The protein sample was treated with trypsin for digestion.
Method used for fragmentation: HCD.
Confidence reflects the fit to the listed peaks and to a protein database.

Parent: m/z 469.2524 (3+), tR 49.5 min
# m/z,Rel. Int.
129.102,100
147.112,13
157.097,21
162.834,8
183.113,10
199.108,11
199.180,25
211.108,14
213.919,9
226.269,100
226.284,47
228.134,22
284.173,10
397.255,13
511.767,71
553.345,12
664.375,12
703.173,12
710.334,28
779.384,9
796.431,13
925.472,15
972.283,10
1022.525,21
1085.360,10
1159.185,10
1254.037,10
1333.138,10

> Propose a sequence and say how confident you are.
GVLNPEDQGVLHK - 99%

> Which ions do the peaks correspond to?
a2+ at 129.102 | y9++ at 511.767 | internal LN at 228.134 | b2+ at 157.097 | y9+ at 1022.525 | y8+ at 925.472 | y7+ at 796.431 | y1+ at 147.112 | y3+ at 397.255 | y6-NH3+ at 664.375 | y5+ at 553.345 | y2+ at 284.173

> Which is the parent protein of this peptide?
DNA-directed RNA polymerase subunit beta N-terminal section (rpoB1, Q8HTL6, Chlamydomonas reinhardtii), residues 72 to 84.